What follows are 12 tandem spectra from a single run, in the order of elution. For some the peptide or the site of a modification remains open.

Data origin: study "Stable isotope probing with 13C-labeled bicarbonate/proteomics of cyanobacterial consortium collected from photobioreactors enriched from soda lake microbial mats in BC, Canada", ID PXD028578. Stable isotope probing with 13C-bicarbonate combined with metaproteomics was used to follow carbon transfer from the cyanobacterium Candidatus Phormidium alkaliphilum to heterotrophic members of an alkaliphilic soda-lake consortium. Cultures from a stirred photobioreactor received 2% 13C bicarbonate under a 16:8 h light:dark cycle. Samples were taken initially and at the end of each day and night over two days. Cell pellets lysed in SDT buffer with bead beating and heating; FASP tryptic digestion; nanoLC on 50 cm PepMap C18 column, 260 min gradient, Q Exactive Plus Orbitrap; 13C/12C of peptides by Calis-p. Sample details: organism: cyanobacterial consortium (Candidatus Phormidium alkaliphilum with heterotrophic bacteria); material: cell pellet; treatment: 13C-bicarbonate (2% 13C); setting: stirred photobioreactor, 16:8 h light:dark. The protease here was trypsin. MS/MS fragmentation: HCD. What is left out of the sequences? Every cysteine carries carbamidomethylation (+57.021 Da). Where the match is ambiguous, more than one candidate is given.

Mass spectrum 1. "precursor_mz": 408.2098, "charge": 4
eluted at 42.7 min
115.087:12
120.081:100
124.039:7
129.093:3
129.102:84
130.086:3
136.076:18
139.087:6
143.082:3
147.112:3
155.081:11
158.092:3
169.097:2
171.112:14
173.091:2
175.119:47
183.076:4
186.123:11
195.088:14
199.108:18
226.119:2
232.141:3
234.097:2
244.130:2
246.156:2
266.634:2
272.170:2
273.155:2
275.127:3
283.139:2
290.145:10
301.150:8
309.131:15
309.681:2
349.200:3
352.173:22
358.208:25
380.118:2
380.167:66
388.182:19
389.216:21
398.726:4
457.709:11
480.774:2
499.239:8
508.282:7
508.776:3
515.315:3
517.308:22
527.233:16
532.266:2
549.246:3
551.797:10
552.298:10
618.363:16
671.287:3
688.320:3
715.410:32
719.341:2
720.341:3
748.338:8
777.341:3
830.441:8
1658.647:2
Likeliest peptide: no confident match

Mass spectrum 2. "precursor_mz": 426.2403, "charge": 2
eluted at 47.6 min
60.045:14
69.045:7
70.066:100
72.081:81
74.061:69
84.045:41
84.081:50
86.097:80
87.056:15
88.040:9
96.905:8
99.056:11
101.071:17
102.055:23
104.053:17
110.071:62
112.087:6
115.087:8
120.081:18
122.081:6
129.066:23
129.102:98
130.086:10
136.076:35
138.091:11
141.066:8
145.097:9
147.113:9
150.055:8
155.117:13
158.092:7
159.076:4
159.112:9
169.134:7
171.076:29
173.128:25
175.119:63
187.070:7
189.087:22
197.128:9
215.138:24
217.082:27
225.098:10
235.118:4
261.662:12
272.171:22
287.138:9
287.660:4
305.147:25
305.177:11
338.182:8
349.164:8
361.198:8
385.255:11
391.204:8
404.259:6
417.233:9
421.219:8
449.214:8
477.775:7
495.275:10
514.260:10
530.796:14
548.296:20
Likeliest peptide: ELSHLPR (confidence 0.75)
Fragment annotation:
70.07	Imm-P
86.10	Imm-L/I
175.12	y1
110.07	Imm-H
84.05	Imm-E-H2O
215.14	a2
102.06	a1
272.17	y2
60.05	Imm-S
261.66	y4^2+
305.18	y5^2+
385.26	y3
417.23	parent-H2O^2+
338.18	int. LSH
449.21	b4-H2O
158.09	y1-NH3
112.09	Imm-R-NH3

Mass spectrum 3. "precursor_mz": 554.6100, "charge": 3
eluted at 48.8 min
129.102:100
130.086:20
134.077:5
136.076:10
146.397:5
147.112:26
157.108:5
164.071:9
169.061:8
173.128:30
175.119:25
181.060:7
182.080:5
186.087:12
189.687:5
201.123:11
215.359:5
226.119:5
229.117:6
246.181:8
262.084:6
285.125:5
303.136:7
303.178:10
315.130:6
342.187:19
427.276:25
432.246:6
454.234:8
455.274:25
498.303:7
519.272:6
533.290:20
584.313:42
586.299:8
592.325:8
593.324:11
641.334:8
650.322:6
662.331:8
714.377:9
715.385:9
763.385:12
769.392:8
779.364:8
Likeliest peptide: no reliable match

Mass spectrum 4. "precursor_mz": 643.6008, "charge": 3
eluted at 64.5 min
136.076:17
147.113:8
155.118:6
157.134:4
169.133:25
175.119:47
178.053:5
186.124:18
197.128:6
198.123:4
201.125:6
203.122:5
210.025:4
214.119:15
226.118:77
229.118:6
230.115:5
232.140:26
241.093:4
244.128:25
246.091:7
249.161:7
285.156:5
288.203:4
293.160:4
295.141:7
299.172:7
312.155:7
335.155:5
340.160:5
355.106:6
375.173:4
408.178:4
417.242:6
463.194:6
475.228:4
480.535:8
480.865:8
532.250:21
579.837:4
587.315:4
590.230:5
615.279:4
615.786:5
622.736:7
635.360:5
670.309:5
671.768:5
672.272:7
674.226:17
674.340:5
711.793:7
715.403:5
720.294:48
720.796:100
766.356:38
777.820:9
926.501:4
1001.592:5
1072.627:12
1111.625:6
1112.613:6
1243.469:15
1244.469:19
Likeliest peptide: no confident match

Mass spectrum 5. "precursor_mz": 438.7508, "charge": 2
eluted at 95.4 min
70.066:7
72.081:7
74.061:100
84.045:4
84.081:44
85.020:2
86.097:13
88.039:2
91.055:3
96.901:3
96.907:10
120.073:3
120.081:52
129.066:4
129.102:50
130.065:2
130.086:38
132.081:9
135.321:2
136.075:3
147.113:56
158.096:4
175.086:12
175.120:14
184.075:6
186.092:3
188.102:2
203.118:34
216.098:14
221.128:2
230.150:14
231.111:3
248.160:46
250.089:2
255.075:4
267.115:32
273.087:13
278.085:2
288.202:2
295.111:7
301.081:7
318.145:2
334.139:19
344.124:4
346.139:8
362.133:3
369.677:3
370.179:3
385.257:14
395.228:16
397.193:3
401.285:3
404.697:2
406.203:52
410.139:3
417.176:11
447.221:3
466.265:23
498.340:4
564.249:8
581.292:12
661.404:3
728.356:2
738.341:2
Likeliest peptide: TNYLPLR (confidence 0.70)
Fragment annotation:
74.06	a1
385.26	y3
216.10	b2
175.12	y1
86.10	Imm-L/I
70.07	Imm-P
498.34	y4
362.13	b3-NH3
661.40	y5
136.08	Imm-Y
288.20	y2
188.10	a2
Probable co-eluting peptide: M(+15.99)FDAFTK (2+), giving y1 147.11, y2 248.16, b2 295.11, y3 395.23, b3 410.14, y4 466.27, y5 581.29

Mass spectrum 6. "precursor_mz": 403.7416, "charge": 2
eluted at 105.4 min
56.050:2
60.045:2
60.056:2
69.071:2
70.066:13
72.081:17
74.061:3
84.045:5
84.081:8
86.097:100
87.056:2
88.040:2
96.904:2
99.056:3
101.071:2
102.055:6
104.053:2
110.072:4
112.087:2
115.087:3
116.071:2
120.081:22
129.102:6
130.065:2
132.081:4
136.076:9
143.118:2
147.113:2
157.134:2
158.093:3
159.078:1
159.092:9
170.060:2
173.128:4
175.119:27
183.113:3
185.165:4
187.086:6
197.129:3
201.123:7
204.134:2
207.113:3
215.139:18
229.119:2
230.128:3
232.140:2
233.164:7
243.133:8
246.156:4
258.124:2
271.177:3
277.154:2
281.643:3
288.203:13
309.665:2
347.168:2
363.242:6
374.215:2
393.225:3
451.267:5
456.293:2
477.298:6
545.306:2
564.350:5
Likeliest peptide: unidentified

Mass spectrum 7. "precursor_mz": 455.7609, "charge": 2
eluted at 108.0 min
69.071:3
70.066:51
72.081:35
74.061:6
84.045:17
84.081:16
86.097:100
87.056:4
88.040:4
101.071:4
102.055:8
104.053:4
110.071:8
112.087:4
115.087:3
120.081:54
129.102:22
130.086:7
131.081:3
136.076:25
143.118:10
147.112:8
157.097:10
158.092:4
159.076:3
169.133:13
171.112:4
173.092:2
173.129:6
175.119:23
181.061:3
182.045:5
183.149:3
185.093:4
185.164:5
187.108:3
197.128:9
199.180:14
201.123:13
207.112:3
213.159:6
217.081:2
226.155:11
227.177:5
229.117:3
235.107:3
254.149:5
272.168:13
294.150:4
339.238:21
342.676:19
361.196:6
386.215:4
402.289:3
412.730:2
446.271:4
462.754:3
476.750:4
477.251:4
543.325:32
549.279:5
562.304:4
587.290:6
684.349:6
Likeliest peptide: unassigned

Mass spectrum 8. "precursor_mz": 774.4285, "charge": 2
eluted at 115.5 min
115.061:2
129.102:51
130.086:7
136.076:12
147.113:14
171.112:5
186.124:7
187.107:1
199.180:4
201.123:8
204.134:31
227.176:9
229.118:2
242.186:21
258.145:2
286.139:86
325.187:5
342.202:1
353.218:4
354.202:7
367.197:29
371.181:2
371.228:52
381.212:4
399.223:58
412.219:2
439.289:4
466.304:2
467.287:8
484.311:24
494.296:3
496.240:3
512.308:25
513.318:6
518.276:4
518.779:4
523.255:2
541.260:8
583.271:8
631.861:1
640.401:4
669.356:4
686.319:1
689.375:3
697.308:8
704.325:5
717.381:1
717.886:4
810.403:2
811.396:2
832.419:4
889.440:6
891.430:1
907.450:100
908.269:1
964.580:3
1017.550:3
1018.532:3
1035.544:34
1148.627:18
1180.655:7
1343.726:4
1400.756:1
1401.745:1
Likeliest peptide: not identified
Part of the spectrum fits: LGDILKPLNSEYGK (2+), giving y1 147.11, b2 171.11, y2 204.13, b3 286.14, y3 367.20, b4 399.22, y4 496.24, b5 512.31, y5 583.27, b6 640.40, y7 810.40, y8 907.45, b9 964.58, y9 1035.54, y10 1148.63, b11 1180.66, b12 1343.73

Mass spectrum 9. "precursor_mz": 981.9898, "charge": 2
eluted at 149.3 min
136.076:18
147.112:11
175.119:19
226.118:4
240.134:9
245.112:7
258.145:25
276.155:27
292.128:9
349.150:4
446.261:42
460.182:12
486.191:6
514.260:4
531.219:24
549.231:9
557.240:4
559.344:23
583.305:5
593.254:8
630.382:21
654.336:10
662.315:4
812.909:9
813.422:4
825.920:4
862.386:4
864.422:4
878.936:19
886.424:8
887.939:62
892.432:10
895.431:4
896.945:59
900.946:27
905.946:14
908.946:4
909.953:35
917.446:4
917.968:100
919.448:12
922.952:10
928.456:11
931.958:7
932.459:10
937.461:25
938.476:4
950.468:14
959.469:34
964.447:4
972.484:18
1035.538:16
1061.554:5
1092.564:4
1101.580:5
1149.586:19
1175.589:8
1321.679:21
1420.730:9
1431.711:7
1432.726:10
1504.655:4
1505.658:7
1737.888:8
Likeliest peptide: not identified

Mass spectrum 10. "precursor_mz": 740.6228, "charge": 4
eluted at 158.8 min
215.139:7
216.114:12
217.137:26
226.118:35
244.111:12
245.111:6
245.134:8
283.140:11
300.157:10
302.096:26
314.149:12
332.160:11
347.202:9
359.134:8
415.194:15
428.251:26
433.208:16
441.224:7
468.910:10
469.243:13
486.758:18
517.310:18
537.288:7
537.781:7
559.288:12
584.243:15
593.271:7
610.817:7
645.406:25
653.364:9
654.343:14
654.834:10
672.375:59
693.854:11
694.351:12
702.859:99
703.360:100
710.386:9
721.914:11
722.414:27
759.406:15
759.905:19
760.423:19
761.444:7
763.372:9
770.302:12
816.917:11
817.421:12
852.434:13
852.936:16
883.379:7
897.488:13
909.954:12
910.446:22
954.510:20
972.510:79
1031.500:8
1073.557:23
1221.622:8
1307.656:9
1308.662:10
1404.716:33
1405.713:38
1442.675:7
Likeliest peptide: no reliable match

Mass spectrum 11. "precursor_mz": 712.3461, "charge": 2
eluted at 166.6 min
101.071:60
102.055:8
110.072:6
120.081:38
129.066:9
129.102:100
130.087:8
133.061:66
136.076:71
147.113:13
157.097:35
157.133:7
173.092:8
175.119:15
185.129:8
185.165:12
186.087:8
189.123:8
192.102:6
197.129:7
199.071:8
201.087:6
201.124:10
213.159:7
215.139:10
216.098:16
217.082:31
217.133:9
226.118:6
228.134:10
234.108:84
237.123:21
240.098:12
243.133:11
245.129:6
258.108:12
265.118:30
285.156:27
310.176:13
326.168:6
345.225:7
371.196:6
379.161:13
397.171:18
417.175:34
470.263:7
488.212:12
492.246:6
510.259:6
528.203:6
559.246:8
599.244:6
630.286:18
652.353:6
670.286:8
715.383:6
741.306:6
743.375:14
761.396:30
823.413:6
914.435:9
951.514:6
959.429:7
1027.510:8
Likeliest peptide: unassigned

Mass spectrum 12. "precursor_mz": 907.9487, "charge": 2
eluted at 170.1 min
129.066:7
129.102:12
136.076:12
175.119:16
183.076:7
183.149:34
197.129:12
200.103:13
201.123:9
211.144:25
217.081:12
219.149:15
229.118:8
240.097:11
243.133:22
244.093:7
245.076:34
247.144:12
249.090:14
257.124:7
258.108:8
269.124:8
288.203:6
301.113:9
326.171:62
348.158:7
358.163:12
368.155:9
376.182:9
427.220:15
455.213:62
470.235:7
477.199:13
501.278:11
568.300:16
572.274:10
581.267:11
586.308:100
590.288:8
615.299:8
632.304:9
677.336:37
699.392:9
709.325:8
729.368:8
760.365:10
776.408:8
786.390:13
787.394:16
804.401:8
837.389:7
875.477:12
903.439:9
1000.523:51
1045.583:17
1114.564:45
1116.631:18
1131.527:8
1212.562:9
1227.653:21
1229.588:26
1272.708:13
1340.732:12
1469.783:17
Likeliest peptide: FVEQQQGGQNLPLDEI (confidence 0.90)
Formula: C79H123N21O28
Mass error: -1.0 ppm
Fragment annotation:
586.31	y5
326.17	int. PLD
455.21	int. PLDE
1229.59	b11
243.13	y2-H2O
568.30	y5-H2O
219.15	a2
247.14	b2
358.16	y3-H2O
760.37	b6
1212.56	b11-NH3
376.18	b3
632.30	b5
699.39	y6